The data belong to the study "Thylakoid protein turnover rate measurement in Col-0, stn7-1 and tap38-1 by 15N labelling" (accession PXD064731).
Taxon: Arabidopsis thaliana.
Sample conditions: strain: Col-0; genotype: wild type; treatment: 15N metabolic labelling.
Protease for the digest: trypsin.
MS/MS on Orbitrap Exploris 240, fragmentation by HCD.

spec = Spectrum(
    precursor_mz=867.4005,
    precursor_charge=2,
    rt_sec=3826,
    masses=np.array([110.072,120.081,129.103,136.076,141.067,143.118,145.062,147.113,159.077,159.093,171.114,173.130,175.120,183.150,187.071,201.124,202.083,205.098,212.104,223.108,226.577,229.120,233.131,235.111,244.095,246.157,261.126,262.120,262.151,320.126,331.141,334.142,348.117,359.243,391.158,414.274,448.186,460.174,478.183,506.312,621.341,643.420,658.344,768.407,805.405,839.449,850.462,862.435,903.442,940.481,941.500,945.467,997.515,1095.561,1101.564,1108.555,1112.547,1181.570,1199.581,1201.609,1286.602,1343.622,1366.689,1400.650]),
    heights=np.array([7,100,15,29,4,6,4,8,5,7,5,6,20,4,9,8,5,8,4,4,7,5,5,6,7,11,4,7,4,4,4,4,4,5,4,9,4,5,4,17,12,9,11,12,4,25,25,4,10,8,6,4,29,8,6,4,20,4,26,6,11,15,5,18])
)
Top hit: ADFGGSSDGTAFN(deam)FLAR
How sure: almost certain
Chemical formula: C76H108N20O27 | Monoisotopic mass: 1732.7693 Da | Precursor error: +9.9 ppm | Intensity explained: 59% | Measured neutral mass: 1732.786 Da
Identified fragments: 175.120: y1 | 246.157: y2 | 359.243: y3 | 506.312: y4 | 621.341: y5 | 768.407: y6 | 839.449: y7 | 940.481: y8 | 997.515: y9 | 1112.547: y10 | 1199.581: y11 | 1286.602: y12 | 1343.622: y13 | 1400.650: y14 | 187.071: b2 | 334.142: b3 | 391.158: b4 | 448.186: b5 | 1181.570: y11-H2O | 159.077: a2 | 145.062: int(GS) | 202.083: int(GGS) | 205.098: int(FG) | 262.120: int(FGG) | 320.126: int(DFG) | 120.081: F immonium